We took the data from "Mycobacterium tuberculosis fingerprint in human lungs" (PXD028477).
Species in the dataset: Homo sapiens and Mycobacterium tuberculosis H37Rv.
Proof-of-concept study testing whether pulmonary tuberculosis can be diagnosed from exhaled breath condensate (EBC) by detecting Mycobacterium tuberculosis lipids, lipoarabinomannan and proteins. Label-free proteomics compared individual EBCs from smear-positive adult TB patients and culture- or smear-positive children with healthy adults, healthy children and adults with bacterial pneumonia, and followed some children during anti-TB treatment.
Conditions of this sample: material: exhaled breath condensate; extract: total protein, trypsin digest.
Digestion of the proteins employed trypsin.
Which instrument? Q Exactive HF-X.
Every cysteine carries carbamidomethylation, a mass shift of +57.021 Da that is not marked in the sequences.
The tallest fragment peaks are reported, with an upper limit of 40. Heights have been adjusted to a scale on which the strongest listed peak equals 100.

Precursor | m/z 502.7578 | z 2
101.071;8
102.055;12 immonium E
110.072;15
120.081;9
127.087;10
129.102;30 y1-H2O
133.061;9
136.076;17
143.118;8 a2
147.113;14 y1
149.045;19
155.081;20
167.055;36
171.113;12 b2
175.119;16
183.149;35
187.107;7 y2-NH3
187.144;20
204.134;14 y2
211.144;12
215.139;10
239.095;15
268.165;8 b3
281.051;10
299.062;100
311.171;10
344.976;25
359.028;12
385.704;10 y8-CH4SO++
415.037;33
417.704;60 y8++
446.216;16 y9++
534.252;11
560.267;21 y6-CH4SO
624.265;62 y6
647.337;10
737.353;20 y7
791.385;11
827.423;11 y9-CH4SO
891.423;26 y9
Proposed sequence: IGPIGM[Oxidation]SEGK
Reliability: 0.99
Chemical formula: C42H73N11O15S
Mass error: +0.2 ppm
Cleavages seen: 6 of 9
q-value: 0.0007
Neutral mass: 1003.501 Da
Order not fixed by the main ion series: G5-E8